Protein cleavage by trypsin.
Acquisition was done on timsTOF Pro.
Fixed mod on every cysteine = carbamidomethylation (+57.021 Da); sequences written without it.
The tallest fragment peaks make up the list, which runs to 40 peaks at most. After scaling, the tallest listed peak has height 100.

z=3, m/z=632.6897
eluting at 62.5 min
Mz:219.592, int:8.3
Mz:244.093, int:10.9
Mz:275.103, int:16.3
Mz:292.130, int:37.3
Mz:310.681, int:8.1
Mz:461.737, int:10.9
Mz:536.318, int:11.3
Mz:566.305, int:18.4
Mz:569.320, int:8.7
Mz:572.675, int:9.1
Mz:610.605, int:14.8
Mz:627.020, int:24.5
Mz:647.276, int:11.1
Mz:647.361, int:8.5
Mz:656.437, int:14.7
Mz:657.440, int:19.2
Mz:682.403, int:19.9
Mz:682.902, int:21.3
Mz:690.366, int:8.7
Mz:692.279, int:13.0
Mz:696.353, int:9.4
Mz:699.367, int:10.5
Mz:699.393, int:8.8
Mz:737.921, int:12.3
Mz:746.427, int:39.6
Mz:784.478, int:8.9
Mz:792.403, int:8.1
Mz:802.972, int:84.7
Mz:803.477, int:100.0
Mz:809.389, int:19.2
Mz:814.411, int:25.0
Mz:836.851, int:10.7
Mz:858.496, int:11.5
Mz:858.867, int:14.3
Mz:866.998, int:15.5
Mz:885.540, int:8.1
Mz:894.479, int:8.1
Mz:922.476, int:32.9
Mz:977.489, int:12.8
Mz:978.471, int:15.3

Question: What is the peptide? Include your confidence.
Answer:
1) YQLQIIDHTQPLLVSK (prob. 0.99)

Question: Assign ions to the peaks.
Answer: 656.437 (y6), 784.478 (y7), 885.540 (y8), 569.320 (y10++), 682.403 (y12++), 746.427 (y13++), 802.972 (y14++), 866.998 (y15++), 292.130 (b2), 737.921 (y13-NH3++), 858.496 (y15-NH3++), 275.103 (b2-NH3), 627.020 (precursor-NH3+++), 682.902 (y12++ isotope), 803.477 (y14++ isotope)

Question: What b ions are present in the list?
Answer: b2.

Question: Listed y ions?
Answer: y6, y7, y8, y10, y12, y13, y14 and y15.

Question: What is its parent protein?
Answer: Uncharacterized protein (EDS130_LOCUS5270, A0A813THE0, Adineta ricciae), residues 390 to 405 (shared; other genes: 1).